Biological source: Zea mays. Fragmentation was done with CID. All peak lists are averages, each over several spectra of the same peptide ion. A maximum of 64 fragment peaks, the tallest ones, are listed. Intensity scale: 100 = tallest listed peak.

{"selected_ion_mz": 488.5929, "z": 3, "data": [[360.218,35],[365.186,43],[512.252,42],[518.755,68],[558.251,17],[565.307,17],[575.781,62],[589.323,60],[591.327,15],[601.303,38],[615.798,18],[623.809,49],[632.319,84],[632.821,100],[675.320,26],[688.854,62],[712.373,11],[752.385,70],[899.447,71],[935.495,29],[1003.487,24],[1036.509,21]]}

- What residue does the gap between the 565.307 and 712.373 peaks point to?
  The gap amounts to 147.066; the matching residue is phenylalanine (F) at residue mass 147.068.

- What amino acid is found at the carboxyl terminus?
  Lysine, written K.

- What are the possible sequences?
  #1 SLLNHFYTQVGGK (confidence 99%)

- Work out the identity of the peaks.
  360.218 → y4
589.323 → y6
752.385 → y7
899.447 → y8
1036.509 → y9
518.755 → y9²⁺
575.781 → y10²⁺
632.319 → y11²⁺
688.854 → y12²⁺
565.307 → b5
712.373 → b6
623.809 → y11-NH3²⁺
365.186 → int(LNH)
512.252 → int(LNHF)
632.821 → y11²⁺ M+1

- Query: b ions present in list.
  b5 and b6.